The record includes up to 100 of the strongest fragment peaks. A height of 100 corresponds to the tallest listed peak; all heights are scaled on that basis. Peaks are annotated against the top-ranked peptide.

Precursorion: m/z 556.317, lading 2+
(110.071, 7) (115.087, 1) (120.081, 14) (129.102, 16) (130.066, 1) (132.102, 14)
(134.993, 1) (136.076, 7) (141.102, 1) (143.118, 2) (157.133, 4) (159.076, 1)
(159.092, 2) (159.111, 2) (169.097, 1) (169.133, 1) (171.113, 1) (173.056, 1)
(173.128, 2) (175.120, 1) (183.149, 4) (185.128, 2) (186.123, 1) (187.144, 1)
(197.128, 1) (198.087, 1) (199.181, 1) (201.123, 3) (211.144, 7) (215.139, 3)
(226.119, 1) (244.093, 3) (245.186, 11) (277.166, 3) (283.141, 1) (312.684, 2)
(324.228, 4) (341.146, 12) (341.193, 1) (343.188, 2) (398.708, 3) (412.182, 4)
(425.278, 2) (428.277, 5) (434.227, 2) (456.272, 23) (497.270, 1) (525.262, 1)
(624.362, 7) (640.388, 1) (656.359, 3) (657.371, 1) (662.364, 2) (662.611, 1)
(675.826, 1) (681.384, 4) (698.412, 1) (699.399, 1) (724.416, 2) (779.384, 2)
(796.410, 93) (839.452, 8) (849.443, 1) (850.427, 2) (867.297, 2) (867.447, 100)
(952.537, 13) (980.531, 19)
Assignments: 132.102 y1 | 245.186 y2 | 656.359 y7 | 343.188 b2 | 456.272 b3 | 624.362 b5 | 312.684 b5^2 | 681.384 b6 | 341.193 b6^2 | 796.410 b7 | 398.708 b7^2 | 867.447 b8 | 434.227 b8^2 | 980.531 b9 | 779.384 b7-17 | 849.443 b8-18 | 850.427 b8-17 | 428.277 a3 | 839.452 a8 | 952.537 a9 | 141.102 internal PA-28 | 157.133 internal AL-28 | 169.097 internal PA | 173.056 internal GD | 183.149 internal LP-28 | 185.128 internal AL | 211.144 internal LP | 226.119 internal PAG | 244.093 internal AGD | 341.146 internal PAGD | 412.182 internal PAGDA | 159.092 W immonium
Top hit: RWLPAGDALL, confident, 99%
Chemical formula: C52H82N14O13
Monoisotopic mass: 1110.6186 Da
Explained intensity: 79%
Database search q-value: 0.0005
Species: Homo sapiens
Observed mass: 1110.619 Da

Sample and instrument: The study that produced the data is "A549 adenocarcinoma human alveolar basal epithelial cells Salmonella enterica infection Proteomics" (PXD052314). The study covers Escherichia coli and Homo sapiens. Sample conditions: strain: A549; material: cells. No protease step here; the peptides were measured undigested. Instrument: Orbitrap Exploris 480 (fragmentation by HCD).